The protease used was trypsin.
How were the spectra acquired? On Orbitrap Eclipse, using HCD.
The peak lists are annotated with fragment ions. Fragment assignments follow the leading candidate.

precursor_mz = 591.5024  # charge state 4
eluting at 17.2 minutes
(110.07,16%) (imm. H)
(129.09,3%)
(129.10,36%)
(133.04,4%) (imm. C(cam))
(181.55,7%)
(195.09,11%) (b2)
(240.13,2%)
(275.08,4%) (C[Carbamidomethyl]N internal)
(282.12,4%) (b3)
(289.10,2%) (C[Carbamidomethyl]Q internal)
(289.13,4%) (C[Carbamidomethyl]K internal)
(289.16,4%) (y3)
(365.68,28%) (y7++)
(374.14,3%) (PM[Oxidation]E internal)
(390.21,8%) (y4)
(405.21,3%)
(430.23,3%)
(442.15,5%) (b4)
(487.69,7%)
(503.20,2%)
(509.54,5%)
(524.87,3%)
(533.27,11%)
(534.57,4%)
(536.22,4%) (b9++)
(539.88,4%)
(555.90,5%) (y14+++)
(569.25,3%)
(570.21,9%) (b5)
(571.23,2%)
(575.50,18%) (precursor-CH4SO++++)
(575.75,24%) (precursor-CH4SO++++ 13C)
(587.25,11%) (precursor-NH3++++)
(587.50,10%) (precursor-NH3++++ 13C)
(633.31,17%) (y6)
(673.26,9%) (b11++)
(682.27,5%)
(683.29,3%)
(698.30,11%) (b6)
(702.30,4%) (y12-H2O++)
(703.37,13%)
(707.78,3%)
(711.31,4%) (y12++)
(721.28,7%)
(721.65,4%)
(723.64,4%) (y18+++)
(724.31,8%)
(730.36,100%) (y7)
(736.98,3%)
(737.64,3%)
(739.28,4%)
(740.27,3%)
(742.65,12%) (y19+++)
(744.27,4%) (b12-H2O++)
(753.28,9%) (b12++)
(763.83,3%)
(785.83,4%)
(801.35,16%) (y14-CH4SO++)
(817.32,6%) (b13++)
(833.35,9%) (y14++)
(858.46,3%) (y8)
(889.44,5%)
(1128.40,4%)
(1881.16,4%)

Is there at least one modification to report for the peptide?
Reportable modification: yes; carbamidomethylation on C4, oxidation on M8, carbamidomethylation on C10 and carbamidomethylation on C12.

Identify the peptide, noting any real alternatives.
* HGSC[Carbamidomethyl]QKPM[Oxidation]EC[Carbamidomethyl]NC[Carbamidomethyl]KPGWTGGR | 98%

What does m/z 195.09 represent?
m/z 195.09 is due to b2, that is, the first 2 residues (HG), charge 1+.